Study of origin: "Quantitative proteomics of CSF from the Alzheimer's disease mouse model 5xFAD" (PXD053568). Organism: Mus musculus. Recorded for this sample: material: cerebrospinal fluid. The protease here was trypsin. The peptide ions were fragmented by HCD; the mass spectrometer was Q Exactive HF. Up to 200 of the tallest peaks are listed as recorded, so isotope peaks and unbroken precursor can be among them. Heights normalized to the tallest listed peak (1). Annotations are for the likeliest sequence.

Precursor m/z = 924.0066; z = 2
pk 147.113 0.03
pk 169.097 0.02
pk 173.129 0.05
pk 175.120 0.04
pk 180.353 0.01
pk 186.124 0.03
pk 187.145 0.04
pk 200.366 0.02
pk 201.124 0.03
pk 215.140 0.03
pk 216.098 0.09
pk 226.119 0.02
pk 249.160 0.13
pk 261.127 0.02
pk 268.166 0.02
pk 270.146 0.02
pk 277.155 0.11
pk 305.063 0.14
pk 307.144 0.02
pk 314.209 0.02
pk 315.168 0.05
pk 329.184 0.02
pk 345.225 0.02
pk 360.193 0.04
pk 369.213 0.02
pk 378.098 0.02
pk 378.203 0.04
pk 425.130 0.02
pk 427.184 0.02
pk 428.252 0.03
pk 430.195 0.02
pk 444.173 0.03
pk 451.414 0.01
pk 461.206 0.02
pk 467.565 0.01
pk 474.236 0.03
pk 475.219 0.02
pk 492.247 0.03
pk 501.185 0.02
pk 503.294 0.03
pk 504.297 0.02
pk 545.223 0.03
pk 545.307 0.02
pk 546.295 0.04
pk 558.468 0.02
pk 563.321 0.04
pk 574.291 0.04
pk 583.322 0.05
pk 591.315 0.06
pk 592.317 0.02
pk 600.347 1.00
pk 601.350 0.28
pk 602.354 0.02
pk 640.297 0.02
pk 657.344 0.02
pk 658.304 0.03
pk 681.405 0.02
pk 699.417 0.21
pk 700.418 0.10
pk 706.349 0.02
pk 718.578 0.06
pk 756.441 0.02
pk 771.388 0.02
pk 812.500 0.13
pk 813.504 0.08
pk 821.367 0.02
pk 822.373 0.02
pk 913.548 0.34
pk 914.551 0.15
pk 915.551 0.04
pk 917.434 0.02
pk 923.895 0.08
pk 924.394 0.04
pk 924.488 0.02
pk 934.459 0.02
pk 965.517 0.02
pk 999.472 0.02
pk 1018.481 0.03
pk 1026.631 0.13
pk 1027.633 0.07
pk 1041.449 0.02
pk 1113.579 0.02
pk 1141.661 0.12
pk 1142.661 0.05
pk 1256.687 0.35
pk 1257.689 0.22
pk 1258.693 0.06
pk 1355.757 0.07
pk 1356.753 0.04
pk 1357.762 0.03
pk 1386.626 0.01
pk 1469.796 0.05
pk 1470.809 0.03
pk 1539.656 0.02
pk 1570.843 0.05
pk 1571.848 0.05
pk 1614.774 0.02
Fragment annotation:
- 175.120: y1
- 270.146: internal TPA
- 345.225: y3
- 369.213: internal VTPA
- 706.349: b6
- 812.500: y8
- 813.504: y8 M+1
- 913.548: y9
- 914.551: y9 M+1
- 915.551: y9 M+2
- 917.434: b8-NH3
- 934.459: b8
- 1018.481: b9-NH3
- 1141.661: y11
- 1142.661: y11 M+1
- 1256.687: y12
- 1257.689: y12 M+1
- 1258.693: y12 M+2
What it could be:
1) ALSYRDEVTPATVVVAR (0.90)
Modifications: none
Elemental formula: C81H135N23O26
Theoretical neutral mass: 1845.9949 Da
Precursor mass error: +2.0 ppm
Share of listed intensity explained: 29%
Protein match: Abnormal spindle-like microcephaly-associated protein homolog (Aspm, Q8CJ27)
Protein's organism: Mus musculus
Measured neutral mass: 1845.999 Da